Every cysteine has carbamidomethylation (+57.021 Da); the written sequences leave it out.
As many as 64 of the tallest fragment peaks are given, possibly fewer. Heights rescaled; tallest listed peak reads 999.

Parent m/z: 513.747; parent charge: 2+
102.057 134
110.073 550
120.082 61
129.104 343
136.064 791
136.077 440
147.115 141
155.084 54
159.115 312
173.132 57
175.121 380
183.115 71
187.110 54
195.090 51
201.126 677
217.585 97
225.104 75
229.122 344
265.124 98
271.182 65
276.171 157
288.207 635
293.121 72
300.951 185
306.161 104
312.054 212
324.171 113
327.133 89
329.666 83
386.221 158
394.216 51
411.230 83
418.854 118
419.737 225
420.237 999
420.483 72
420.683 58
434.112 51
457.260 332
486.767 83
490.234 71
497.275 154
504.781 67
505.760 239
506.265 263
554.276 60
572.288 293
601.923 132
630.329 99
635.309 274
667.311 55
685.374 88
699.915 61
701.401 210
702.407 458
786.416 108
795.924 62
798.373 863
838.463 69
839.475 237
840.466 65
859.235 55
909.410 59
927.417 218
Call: VEYETETR
Reliability: 0.99
Other possibilities: none in contention
Modifications: none; Monoisotopic mass: 1025.4666 Da; Share of listed intensity explained: 29%; Bond coverage: 6 of 7; Species: Brochothrix thermosphacta
Assignments:
y6	798.373
a2	201.126
immonium Y	136.077
y1	175.121
b2	229.122
y5	635.309
y4	506.265
y7	927.417
y2	276.171
immonium E	102.057
y7-H2O	909.410

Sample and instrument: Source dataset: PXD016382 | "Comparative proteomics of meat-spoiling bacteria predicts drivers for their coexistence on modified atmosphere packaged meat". Sample conditions: material: bacterial cells; medium: meat simulation medium; time: exponential growth phase. Protease for the digest: trypsin. The instrument in this experiment was Q Exactive HF-X; ions were fragmented by HCD.